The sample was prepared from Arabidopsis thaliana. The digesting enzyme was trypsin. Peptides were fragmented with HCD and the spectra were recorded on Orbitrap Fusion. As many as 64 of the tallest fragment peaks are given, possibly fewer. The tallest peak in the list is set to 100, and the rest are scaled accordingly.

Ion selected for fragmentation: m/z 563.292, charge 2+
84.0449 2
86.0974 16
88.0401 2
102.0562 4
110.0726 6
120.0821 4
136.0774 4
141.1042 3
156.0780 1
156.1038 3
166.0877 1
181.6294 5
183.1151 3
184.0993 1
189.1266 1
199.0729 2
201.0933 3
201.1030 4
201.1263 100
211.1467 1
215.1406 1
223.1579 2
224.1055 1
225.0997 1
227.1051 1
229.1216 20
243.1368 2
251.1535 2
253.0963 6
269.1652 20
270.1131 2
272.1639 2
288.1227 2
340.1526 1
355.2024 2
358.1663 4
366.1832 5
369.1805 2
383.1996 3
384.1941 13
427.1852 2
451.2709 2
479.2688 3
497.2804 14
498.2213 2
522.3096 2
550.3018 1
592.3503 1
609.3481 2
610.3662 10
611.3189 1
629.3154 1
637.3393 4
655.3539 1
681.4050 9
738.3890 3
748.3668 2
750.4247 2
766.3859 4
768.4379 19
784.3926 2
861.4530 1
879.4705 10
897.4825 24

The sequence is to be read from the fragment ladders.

The precursor has m/z 563.292 and charge 2+, which gives a neutral mass of 1124.569 Da.

The y-ion series, read from the C-terminus, with a start of 19.018 (water plus a proton):
y2 269.1652: +250.1474 = possibly H + L/I (order not shown)
y3 384.1941: +115.0289 = D
y4 497.2804: +113.0863 = L/I
y5 610.3662: +113.0858 = L/I
y6 681.4050: +71.0388 = A
y7 768.4379: +87.0329 = S
y8 897.4825: +129.0446 = E
Gap from the last y ion to MH+: 228.09 = possibly D + L/I, or E + V, or M + P, or N + N (order not shown)

Series: b; read from: N-terminus; start: a proton (1.007):
b2 229.1216: +228.1143 = possibly D + L/I, or E + V (order not shown)
b3 358.1663: +129.0447 = E

Putting the steps together: [228.1143 Da]ESALLD[250.1474 Da]. This is not a full sequence. Mass does not tell L from I, so L stands for either.

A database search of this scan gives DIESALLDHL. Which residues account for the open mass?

DI accounts for the 228.1143 gap (calc. 228.111).
HL accounts for the 250.1474 gap (calc. 250.143).
Peptide mass: 1124.571 Da (calculated).

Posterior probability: 99%
Peak assignments: 269.17 -> y(2)+, 384.19 -> y(3)+, 497.28 -> y(4)+, 610.37 -> y(5)+, 681.41 -> y(6)+, 768.44 -> y(7)+, 897.48 -> y(8)+, 229.12 -> b(2)+, 358.17 -> b(3)+, 251.15 -> y(2)-H2O+, 366.18 -> y(3)-H2O+, 479.27 -> y(4)-H2O+, 592.35 -> y(5)-H2O+, 750.42 -> y(7)-H2O+, 879.47 -> y(8)-H2O+, 340.15 -> b(3)-H2O+, 427.19 -> b(4)-H2O+, 611.32 -> b(6)-H2O+, 88.04 -> a(1)+, 201.13 -> a(2)+, 215.14 -> int IE-CO, 225.10 -> int DH-CO, 243.14 -> int IE, 253.10 -> int DH, 270.11 -> int ESA-H2O, 272.16 -> int SAL, 288.12 -> int ESA, 84.04 -> imm E-H2O, 86.10 -> imm L/I, 102.06 -> imm E, 110.07 -> imm H